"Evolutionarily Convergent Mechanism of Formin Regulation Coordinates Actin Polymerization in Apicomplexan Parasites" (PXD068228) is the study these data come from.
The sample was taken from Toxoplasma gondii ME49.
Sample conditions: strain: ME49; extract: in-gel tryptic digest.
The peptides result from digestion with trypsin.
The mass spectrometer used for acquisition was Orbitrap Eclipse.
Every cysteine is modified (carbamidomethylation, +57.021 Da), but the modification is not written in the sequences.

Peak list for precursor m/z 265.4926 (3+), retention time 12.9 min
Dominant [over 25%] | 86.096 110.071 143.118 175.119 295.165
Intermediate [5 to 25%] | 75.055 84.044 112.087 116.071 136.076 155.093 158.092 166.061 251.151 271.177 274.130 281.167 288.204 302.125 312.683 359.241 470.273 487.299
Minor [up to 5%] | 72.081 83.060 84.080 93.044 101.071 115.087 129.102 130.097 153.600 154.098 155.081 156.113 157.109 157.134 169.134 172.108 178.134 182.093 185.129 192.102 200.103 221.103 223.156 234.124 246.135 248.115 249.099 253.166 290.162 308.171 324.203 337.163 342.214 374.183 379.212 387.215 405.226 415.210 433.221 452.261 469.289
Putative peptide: GIHQALR
ID confidence: almost certain, 99%
Monoisotopic mass: 793.4559 Da; Precursor mass error: +0.1 ppm; Matched intensity: 66%; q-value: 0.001; Protein match: Eukaryotic initiation factor-3 subunit 10, putative (TGME49_201680, S8GP08); Position in protein: 158-164; Protein's organism: Toxoplasma gondii; Residues whose order the peaks leave open: G1-I2
Fragment annotation: 84.044 [imm(Q-NH3)] | 86.096 [imm(L/I)] | 101.071 [imm(Q)] | 110.071 [imm(H)] | 112.087 [imm(R-NH3)] | 143.118 [a2] | 157.109 [y1-H2O] | 157.134 [int AL-CO] | 158.092 [y1-NH3] | 172.108 [int QA-CO] | 175.119 [y1] | 185.129 [int AL] | 200.103 [int QA] | 223.156 [int IH-CO] | 251.151 [int IH] | 271.177 [y2-NH3] | 288.204 [y2] | 290.162 [b3-H2O] | 308.171 [b3] | 312.683 [y5²⁺] | 337.163 [int HQA] | 342.214 [y3-NH3] | 359.241 [y3] | 379.212 [int IHQ] | 469.289 [y4-H2O] | 470.273 [y4-NH3] | 487.299 [y4]